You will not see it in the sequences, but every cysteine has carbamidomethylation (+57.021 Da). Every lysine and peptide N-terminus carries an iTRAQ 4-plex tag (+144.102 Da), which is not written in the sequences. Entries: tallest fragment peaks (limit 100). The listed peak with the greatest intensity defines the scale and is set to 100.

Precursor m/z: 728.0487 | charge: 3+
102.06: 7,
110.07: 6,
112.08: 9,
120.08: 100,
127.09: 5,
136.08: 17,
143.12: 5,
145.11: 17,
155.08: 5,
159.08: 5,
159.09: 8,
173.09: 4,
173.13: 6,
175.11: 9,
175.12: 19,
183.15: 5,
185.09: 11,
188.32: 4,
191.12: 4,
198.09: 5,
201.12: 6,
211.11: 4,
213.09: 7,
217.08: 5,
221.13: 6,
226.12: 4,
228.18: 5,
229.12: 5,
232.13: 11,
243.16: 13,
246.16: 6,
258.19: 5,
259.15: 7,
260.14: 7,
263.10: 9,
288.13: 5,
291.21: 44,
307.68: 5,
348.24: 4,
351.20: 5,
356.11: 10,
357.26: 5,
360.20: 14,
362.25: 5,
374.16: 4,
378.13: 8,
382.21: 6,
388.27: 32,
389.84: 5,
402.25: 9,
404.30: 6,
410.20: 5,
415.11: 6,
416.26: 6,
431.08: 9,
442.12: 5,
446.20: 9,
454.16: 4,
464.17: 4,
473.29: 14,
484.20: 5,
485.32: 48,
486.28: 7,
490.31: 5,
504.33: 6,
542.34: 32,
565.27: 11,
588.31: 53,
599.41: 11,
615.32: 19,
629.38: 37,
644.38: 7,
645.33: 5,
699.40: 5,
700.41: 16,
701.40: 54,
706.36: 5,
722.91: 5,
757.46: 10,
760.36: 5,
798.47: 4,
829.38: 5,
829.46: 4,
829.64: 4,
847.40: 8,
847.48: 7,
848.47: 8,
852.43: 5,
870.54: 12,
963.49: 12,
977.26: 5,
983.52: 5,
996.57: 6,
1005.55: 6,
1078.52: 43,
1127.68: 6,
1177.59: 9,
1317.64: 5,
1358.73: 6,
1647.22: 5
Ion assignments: y1 at 291.21; y2 at 388.27; y3 at 485.32; y3 2+ at 243.16; y4 at 542.34; y5 at 629.38; y6 at 700.41; y7 at 847.48; y9 at 1005.55; b2 at 360.20; b3 at 473.29; b4 at 588.31; b5 at 701.40; b6 at 848.47; b7 at 963.49; b8 at 1078.52; b9 at 1177.59; b11-H2O at 1317.64; int GP-CO at 127.09; int GP at 155.08; int GT at 159.08; int LD-CO at 201.12; int LD at 229.12; int FD at 263.10; int FDD at 378.13; Imm-F at 120.08; cleaved tag at 145.11
Call: SQLDLFDDVGTFASGPPK 99%
Theoretical neutral mass: 2181.1197 Da
Precursor mass error: +2.1 ppm
Intensity explained: 56%
Backbone bonds with an ion: 15 of 17
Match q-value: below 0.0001
Taxon: Mus musculus
Precursor neutral mass: 2181.124 Da

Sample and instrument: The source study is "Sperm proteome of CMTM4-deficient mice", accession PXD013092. The sample analysed here came from Mus musculus. Sample conditions: material: sperm; itraq mix: Cmtm4 knockout and wild type. Proteins were subjected to digestion with trypsin. Instrument for these spectra: Q Exactive.